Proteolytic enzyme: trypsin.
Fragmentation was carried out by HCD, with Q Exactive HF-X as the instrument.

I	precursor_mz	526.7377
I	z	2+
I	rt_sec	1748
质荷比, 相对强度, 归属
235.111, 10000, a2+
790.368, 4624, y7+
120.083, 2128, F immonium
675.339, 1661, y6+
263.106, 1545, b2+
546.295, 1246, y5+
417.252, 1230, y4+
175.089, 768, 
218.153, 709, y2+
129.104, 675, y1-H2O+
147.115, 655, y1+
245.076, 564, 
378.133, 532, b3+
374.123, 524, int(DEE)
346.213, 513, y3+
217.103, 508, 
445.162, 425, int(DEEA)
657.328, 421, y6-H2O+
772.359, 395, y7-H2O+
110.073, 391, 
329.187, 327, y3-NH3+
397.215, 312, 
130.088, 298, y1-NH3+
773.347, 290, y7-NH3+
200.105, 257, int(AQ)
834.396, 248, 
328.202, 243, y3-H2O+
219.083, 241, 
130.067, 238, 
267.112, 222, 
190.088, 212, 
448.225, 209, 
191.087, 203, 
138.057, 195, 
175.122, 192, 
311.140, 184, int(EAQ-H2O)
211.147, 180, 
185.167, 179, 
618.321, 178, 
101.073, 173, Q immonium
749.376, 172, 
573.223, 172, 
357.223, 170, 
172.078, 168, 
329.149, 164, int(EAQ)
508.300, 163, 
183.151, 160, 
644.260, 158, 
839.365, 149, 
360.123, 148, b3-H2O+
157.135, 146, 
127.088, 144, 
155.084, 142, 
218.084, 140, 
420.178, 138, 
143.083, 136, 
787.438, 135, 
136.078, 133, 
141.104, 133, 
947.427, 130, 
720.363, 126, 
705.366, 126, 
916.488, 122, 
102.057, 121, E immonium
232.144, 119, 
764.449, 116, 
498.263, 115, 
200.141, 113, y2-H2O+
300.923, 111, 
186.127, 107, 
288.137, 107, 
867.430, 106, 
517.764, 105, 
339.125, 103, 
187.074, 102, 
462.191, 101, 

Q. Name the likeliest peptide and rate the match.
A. DFDEEAQAK, probability 99%